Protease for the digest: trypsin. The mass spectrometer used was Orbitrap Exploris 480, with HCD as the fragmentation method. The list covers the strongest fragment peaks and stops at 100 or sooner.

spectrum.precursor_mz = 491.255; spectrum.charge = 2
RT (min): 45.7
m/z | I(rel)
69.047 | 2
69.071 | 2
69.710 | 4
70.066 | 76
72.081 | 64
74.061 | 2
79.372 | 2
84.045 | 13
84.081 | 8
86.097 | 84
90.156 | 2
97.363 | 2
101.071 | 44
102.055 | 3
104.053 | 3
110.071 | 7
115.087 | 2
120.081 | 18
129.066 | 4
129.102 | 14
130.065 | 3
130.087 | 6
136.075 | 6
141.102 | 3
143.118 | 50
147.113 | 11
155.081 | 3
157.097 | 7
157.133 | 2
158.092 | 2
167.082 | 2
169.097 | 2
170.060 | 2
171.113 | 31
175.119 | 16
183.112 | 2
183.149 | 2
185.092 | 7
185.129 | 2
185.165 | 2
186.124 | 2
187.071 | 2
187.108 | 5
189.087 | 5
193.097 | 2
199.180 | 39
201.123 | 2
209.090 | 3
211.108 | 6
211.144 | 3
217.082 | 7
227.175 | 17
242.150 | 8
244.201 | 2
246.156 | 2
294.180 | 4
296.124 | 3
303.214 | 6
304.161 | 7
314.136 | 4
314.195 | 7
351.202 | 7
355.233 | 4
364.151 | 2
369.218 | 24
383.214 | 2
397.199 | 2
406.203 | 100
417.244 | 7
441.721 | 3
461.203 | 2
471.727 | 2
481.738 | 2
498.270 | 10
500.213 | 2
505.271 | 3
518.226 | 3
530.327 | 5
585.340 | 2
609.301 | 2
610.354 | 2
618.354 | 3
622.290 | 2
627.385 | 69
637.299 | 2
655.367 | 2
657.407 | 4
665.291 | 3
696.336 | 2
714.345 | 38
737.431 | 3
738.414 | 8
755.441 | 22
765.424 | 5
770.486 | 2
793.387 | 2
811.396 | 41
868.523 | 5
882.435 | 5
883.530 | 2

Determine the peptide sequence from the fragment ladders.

Neutral mass 980.495 Da (precursor m/z 491.255, 2+).

We read the y series from the C-terminus, starting from water plus a proton (19.018):
y1 147.113: +128.095 = K
y2 294.180: +147.067 = F
y3 351.202: +57.022 = G
y4 498.270: +147.068 = F
y6 714.345: +216.075 = possibly C + L/I, or D + T, or E + S (order not shown)
y7 811.396: +97.051 = P
y8 882.435: +71.039 = A
Subtract the last y ion from the whole peptide (MH+): 99.07 = V

Combined: VAP{216.075}FGFK. These steps give only the mass of each gap.

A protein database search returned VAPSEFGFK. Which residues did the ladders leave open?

SE weighs 216.075, for the gap of 216.075.
Peptide mass: 980.497 Da (calculated).

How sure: very strong
Interpreted peaks: {"y7++": 406.203, "imm. P": 70.066, "imm. V": 72.081, "a2": 143.118, "y7": 811.396, "y6": 714.345, "b2": 171.113, "imm. F": 120.081, "y1-H2O": 129.102, "imm. E-H2O": 84.045, "y1": 147.113, "y4": 498.270, "imm. K-NH3": 84.081, "internal-PS": 185.092, "y3": 351.202, "internal-SE": 217.082, "internal-PS-CO": 157.097, "y1-NH3": 130.087, "internal-SE-CO": 189.087, "y8": 882.435, "internal-PSE": 314.136, "y2": 294.180, "internal-PSEFG": 518.226, "internal-PSEFGF": 665.291, "internal-PSE-H2O": 296.124, "y8++": 441.721, "internal-AP-CO": 141.102, "imm. E": 102.055, "internal-AP": 169.097, "y5-H2O": 609.301, "internal-PSEF": 461.203, "y6-H2O": 696.336, "internal-SEF": 364.151, "y7-H2O": 793.387, "y7-H2O++": 397.199, "internal-PS-H2O": 167.082}